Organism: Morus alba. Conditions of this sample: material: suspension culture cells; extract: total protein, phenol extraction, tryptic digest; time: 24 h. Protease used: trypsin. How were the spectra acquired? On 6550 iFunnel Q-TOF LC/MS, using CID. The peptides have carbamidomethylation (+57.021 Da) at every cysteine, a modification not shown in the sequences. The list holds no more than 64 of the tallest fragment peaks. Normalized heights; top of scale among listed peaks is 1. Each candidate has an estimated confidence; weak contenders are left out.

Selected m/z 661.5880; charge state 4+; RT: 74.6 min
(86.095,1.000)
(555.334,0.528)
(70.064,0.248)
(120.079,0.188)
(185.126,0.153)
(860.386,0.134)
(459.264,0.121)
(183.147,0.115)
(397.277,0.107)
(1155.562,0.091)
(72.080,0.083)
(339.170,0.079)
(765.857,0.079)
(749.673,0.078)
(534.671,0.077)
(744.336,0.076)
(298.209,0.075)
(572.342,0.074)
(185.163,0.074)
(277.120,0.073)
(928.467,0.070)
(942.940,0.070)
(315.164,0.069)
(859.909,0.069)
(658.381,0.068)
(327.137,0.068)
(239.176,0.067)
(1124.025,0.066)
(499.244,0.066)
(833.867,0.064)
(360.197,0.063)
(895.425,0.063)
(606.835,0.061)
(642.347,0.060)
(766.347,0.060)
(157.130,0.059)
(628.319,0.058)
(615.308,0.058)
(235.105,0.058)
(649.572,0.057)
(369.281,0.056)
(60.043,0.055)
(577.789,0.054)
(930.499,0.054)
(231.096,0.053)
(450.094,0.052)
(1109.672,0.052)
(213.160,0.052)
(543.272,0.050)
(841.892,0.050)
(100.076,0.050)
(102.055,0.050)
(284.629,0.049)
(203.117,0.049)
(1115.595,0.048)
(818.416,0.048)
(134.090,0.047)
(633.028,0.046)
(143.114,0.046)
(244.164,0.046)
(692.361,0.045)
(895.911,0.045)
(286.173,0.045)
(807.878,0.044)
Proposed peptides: {"LALVTGGEIASTFDNPESVKLGHCK": "high, 90%"}
Modifications: only the fixed ones; Share of listed intensity explained: 54%; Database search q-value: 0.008; Measured neutral mass: 2642.323 Da; Stretches of unproven order: L1-A2, T5-G6, G7-I9, S11-T12, F13-N15, P16-K25
Identified fragments: 86.10 [Imm-L/I], 555.33 [b6], 70.06 [Imm-P], 120.08 [Imm-F], 185.13 [b2], 397.28 [b4], 72.08 [Imm-V], 765.86 [y13^2], 749.67 [y21^3], 298.21 [b3], 942.94 [y17-H2O^2], 315.16 [int. VTGG], 859.91 [y15^2], 1124.03 [y21^2], 895.43 [y16^2], 157.13 [a2], 369.28 [a4], 60.04 [Imm-S], 577.79 [y10^2], 102.06 [Imm-E], 807.88 [y14-NH3^2]